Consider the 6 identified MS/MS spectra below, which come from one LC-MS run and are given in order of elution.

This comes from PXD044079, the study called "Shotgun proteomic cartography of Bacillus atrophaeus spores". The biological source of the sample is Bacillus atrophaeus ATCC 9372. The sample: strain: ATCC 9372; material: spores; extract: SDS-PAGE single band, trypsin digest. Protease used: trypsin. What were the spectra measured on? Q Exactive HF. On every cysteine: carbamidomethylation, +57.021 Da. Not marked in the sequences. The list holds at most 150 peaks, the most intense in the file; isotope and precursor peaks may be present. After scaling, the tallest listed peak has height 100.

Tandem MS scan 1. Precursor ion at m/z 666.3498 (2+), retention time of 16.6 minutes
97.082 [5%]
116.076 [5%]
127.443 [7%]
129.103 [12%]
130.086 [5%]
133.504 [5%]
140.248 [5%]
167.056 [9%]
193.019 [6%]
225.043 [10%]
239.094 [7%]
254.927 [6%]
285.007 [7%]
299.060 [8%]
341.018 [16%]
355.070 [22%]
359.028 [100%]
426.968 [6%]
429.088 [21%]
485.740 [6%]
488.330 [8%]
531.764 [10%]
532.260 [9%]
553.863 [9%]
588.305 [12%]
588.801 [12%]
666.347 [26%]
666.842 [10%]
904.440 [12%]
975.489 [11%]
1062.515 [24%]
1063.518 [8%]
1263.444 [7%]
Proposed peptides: {"GVISAADDDKGRK": 0.90}
Calculated monoisotopic mass: 1330.6841 Da | Bond coverage: 5 of 12 | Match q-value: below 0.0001 | Protein match: Pseudouridine synthase (BATR1942_09460, A0ABN3ZA07) | Observed mass: 1330.685 Da | Order not shown by the fragments: G1-V2, A6-D9, K10-K13
Annotated peaks: parent^2 at 666.35, y10 at 1062.52, y11^2 at 588.31, y8 at 904.44, a2 at 129.10, y9 at 975.49, y10^2 at 531.76, y4 at 488.33, y10 13C at 1063.52, y1-17 at 130.09

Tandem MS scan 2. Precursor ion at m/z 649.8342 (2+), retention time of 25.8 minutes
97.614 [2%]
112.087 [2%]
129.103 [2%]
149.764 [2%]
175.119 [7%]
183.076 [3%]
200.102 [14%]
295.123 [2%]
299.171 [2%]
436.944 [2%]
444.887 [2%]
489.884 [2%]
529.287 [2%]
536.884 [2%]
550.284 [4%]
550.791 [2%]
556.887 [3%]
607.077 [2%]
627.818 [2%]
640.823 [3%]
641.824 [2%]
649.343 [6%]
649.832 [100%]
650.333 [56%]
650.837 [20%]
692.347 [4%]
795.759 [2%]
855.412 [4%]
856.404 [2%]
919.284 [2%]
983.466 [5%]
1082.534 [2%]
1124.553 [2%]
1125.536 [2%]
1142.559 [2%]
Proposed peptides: {"AQVQYYGTGRR": 0.90}
Calculated monoisotopic mass: 1297.6527 Da | Bond coverage: 3 of 10 | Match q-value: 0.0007 | Protein match: Small ribosomal subunit protein uS9 (rpsI, A0ABM5M3Q0) | Observed mass: 1297.654 Da | Order not shown by the fragments: A1-Q2, Q4-R10
Annotated peaks: parent^2 at 649.83, parent^2 13C at 650.33, parent^2 13C2 at 650.84, b2 at 200.10, y1 at 175.12, y8-17 at 983.47, y7-17 at 855.41, y9^2 at 550.28, y6-17 at 692.35, b2-17 at 183.08, parent-18^2 at 640.82, b3 at 299.17, Imm-R-17 at 112.09, y5-17 at 529.29, y9-17 at 1082.53, b10 at 1124.55

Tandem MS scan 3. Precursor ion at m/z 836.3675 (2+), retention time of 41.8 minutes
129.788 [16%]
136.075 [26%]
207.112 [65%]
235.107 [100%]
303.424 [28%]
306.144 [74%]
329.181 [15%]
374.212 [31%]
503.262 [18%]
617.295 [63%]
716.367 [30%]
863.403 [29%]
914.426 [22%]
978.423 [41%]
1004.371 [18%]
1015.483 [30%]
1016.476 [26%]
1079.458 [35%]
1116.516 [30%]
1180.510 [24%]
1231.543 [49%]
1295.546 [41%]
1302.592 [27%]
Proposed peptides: {"AYAADTTDM(ox)VNEAQR": 0.99}
Calculated monoisotopic mass: 1670.7206 Da | Bond coverage: 11 of 14 | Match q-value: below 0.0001 | Protein match: 33 kDa chaperonin (hslO, A0ABM5M3H8) | Observed mass: 1670.720 Da | Order not shown by the fragments: A1-Y2, A13-R15
Annotated peaks: b2 at 235.11, b3 at 306.14, a2 at 207.11, y5 at 617.30, y11-64 at 1231.54, y11 at 1295.55, y8 at 978.42, y9 at 1079.46, y3 at 374.21, y10-64 at 1116.52, y6 at 716.37, y7 at 863.40, y12-64 at 1302.59, Imm-Y at 136.08, y10 at 1180.51, y8-64 at 914.43, y4 at 503.26

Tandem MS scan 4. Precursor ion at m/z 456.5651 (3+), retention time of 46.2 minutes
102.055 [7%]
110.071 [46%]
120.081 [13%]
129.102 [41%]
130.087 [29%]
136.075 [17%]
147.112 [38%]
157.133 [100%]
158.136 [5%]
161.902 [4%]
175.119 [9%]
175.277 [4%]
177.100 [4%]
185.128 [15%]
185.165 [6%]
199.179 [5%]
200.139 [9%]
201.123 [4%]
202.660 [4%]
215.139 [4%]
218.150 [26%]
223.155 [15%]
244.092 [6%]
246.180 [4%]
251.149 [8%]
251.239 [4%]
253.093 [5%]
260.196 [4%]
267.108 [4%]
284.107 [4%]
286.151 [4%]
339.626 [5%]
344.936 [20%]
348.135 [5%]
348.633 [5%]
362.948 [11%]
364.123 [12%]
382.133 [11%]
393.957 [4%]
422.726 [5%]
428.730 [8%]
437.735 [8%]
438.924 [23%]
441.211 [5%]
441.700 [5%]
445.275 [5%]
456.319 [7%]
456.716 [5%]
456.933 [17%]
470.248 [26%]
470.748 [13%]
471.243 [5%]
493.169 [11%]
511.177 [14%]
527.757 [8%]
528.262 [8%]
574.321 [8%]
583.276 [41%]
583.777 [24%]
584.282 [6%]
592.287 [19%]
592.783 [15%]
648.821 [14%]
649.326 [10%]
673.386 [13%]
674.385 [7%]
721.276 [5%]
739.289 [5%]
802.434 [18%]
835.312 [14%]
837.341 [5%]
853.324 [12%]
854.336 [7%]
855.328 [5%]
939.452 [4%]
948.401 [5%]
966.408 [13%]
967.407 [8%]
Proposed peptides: {"ALEDHEVENIAK": 0.99}
Calculated monoisotopic mass: 1366.6729 Da | Bond coverage: 10 of 11 | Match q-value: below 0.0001 | Protein match: NADH-dependent flavin oxidoreductase (BATR1942_10410, A0ABN3ZAP5) | Observed mass: 1366.673 Da | Order not shown by the fragments: N9-I10
Annotated peaks: a2 at 157.13, Imm-H at 110.07, y1-18 at 129.10, y10-18^2 at 583.28, y1 at 147.11, y1-17 at 130.09, y8^2 at 470.25, y2 at 218.15, y10-18^2 13C at 583.78, y10^2 at 592.29, y7 at 802.43, b2 at 185.13, EDHE internal at 511.18, y11^2 at 648.82, y8^2 13C at 470.75, y6 at 673.39, EDH-18 internal at 364.12, EDH internal at 382.13, y11^2 13C at 649.33, y2-18 at 200.14, y9^2 at 527.76, y9^2 13C at 528.26, y5 at 574.32, Imm-E at 102.06, y6 13C at 674.39, y10-18^2 13C2 at 584.28, EN internal at 244.09, a2 13C at 158.14, y4 at 445.28, DH internal at 253.09, y2-17 at 201.12, HE internal at 267.11

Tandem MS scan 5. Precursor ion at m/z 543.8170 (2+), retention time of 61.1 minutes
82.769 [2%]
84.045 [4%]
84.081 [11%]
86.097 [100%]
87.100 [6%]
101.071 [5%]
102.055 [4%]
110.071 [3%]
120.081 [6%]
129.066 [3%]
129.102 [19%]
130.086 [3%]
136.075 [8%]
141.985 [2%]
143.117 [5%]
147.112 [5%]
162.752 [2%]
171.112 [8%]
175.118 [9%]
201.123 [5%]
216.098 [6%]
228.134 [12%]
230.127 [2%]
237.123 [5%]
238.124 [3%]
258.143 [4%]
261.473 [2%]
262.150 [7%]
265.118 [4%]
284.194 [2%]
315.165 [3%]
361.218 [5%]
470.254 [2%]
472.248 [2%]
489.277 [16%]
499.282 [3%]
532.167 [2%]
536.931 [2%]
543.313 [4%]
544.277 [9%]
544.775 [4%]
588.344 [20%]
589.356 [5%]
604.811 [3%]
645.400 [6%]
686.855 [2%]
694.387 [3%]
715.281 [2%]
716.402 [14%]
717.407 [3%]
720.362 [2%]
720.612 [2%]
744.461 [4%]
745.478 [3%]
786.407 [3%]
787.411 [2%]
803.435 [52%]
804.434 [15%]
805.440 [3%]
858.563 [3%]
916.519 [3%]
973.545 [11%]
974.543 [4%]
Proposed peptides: {"LGISQVQVSR": 0.99}
Calculated monoisotopic mass: 1085.6193 Da | Bond coverage: 9 of 9 | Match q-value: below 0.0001 | Protein match: RNA polymerase sigma factor (BATR1942_10005, A0ABN3ZBG1) | Observed mass: 1085.619 Da | Order not shown by the fragments: none
Annotated peaks: Imm-L/I at 86.10, y7 at 803.44, y5 at 588.34, y4 at 489.28, y7 13C at 804.43, y6 at 716.40, QV internal at 228.13, y9 at 973.55, y1 at 175.12, b2 at 171.11, y2 at 262.15, SQ internal at 216.10, Imm-L/I 13C at 87.10, Imm-Q at 101.07, y3 at 361.22, a2 at 143.12, IS internal at 201.12, Imm-Q-17 at 84.05, GIS internal at 258.14, y9 13C at 974.54, y6 13C at 717.41, y8 at 916.52, y7-17 at 786.41, b5 at 499.28, SQV internal at 315.17, y7 13C2 at 805.44, b3 at 284.19, y4-17 at 472.25, y7-17 13C at 787.41

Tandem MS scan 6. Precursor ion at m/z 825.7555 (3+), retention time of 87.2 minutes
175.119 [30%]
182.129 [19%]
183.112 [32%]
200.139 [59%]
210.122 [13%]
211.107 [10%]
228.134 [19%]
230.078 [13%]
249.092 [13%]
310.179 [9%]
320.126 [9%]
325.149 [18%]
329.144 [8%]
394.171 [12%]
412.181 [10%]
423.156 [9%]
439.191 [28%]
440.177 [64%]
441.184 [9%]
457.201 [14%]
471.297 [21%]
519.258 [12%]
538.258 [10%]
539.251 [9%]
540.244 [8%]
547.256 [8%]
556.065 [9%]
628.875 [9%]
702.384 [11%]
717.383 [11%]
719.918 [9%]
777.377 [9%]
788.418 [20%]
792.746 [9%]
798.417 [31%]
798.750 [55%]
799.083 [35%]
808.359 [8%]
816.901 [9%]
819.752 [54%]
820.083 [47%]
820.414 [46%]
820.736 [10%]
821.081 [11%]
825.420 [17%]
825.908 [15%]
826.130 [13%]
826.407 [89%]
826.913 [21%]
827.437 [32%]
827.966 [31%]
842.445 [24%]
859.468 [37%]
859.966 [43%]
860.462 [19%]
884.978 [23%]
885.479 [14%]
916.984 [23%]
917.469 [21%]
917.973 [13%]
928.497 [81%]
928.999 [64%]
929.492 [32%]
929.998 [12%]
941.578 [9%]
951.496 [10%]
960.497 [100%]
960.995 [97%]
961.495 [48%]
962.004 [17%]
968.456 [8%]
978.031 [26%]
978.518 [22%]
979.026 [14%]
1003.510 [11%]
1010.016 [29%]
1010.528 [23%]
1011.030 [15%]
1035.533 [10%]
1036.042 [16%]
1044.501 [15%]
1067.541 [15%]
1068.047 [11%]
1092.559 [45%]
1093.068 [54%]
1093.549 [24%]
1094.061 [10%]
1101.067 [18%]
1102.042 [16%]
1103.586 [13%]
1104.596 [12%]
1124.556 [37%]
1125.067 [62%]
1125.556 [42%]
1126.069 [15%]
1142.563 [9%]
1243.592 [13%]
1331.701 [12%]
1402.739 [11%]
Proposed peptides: {"QVNDVSDSQVM(ox)VTDDRVIIAVR": 0.90}
Calculated monoisotopic mass: 2474.2435 Da | Bond coverage: 10 of 21 | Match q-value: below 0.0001 | Protein match: Spore cortex protein (BATR1942_11680, A0ABM5LZT9) | Observed mass: 2474.245 Da | Order not shown by the fragments: Q1-V2, S8-V10, V12-D14, D15-V21
Annotated peaks: y17^2 at 960.50, y17^2 13C at 961.00, y17-64^2 at 928.50, b4-17 at 440.18, y17-64^2 13C at 929.00, y20^2 13C at 1125.07, a2 at 200.14, parent-18^3 at 819.75, y20-64^2 13C at 1093.07, y17^2 13C2 at 961.50, parent-18^3 13C at 820.08, parent-18^3 13C2 at 820.41, y20-64^2 at 1092.56, y15^2 13C at 859.97, y20^2 at 1124.56, y15^2 at 859.47, y17-64^2 13C2 at 929.49, y1 at 175.12, y18^2 at 1010.02, b4-18 at 439.19, y18-64^2 at 978.03, y16-64^2 at 884.98, y16^2 at 916.98, y8^2 at 471.30, y15^2 13C2 at 860.46, b2 at 228.13, b3-17 at 325.15, y17^2 13C3 at 962.00, y19^2 at 1067.54, b4 at 457.20, y16-64^2 13C at 885.48, b2-18 at 210.12, ND internal at 230.08, y17-64^2 13C3 at 930.00, y19^2 13C at 1068.05, y12^2 at 702.38, b2-17 at 211.11, y17-18^2 at 951.50, b5-18 at 538.26, y8 at 941.58, b4-17 13C at 441.18, b21-17^2 at 1142.56, y11^2 at 628.88, b5-17 at 539.25, VND internal at 329.14